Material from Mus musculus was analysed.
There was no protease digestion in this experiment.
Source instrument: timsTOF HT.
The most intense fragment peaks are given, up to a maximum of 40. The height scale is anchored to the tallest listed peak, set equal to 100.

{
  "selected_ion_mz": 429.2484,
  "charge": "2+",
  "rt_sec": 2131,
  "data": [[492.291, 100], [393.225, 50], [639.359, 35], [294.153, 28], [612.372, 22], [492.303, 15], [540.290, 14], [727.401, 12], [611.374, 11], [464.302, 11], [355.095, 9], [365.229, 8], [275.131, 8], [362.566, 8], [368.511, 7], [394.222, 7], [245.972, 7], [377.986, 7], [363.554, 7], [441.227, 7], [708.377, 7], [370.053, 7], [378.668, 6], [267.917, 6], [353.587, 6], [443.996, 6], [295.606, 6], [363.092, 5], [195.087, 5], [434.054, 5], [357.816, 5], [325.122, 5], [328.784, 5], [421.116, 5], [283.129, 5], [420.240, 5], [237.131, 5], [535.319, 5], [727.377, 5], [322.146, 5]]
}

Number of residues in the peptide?
8 amino acid residues.

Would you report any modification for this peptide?
No, none.

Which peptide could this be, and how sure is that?
1. HGVVVFSL [0.95]

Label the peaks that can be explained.
mz,ion
195.087,b2
294.153,b3
365.229,a4
393.225,b4
420.240,p-H2O(2+)
492.291,b5
639.359,b6
708.377,b7-H2O